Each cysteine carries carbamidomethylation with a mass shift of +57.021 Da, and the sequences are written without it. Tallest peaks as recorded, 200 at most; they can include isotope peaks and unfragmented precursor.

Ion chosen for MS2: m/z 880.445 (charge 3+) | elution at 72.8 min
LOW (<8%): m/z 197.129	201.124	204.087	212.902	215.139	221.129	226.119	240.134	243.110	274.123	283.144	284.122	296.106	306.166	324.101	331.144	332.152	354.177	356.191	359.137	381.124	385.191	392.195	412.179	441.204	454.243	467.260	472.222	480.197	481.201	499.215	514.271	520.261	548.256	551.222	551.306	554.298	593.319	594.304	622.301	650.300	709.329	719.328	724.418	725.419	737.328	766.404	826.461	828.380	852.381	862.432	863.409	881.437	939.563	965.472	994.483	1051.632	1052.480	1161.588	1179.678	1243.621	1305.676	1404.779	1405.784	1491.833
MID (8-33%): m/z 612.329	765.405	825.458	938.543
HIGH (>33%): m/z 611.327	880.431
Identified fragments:
y5+	514.271
y6+	611.327
y6++	306.166
y7+	724.418
y8+	825.458
y9+	938.543
y10+	1051.632
y11+	1179.678
y13+	1404.779
y14+	1491.833
b3+	331.144
b5+	551.222
b6+	650.300
b7+	737.328
y6-NH3+	594.304
b7-H2O+	719.328
a6+	622.301
a7+	709.329
int(IT-H2O)	197.129
int(IT)	215.139
int(PQ)	226.119
int(NGA)	243.110
int(LC)	274.123
int(PGE)	284.122
int(CY-CO)	296.106
int(CY)	324.101
int(PQQ)	354.177
int(CYG)	381.124
int(PQQL)	467.260
int(PGEQS)	499.215
y6+ iso1	612.329
y7+ iso1	725.419
y8+ iso1	826.461
y13+ iso1	1405.784
First choice: GLCYGVSPGEQSPQQLITLPPNGAR 99%
Monoisotopic mass: 2638.3173 Da; Share of listed intensity explained: 45%; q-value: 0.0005; Protein: Complement component C3 (DPMN_128616, A0A9D4H4B5); Precursor neutral mass: 2638.313 Da; Residues the ladder does not order: G1-C3, Y4-G5, P8-Q11, P13-Q14, P21-R25

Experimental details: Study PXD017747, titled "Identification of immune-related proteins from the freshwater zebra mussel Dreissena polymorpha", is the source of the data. Sample: Dreissena polymorpha. The protein sample was treated with trypsin for digestion. The instrument used was Q Exactive HF.